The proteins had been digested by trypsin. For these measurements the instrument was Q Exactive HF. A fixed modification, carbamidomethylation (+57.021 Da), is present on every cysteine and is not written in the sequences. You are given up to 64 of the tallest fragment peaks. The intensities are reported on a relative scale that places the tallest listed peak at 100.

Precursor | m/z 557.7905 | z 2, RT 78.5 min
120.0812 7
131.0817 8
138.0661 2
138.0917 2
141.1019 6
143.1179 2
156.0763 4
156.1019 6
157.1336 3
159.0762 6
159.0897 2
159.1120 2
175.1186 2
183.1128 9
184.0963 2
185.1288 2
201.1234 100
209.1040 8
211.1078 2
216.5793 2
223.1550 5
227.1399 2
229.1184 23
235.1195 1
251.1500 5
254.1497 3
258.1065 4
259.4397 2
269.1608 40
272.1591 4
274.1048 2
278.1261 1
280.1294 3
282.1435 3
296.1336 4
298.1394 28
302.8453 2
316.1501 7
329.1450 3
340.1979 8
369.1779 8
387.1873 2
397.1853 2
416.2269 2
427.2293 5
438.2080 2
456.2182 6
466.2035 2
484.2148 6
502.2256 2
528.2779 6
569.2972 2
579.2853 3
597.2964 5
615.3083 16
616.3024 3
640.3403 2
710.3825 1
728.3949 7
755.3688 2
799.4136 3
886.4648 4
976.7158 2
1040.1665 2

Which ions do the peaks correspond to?
y2 (269.1608) | y3 (340.1979) | y4 (427.2293) | y5 (528.2779) | y6 (615.3083) | y7 (728.3949) | y9 (886.4648) | b2 (229.1184) | b3 (316.1501) | b4 (387.1873) | y2-H2O (251.1500) | y6-H2O (597.2964) | y7-H2O (710.3825) | b2-H2O (211.1078) | b3-H2O (298.1394) | b4-H2O (369.1779) | b6-H2O (569.2972) | a2 (201.1234) | internal SA-CO (131.0817) | internal AL-CO (157.1336) | internal SA (159.0762) | internal AL (185.1288) | internal AH (209.1040) | internal LSA-H2O (254.1497) | internal LSA (272.1591) | internal SAH-H2O (278.1261) | internal SAH (296.1336) | internal TSAH (397.1853)

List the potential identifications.
DLSALSTSAHI - confident, 99%

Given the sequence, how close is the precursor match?
Theoretical m/z = 557.7906, thus error = -0.1 ppm.

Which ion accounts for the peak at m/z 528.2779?
Peak at m/z 528.2779, assigned y5: the last 5 residues (TSAHI), charge 1+.

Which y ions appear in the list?
y2, y3, y4, y5, y6, y7 and y9.

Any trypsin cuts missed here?
Missed cleavages: none.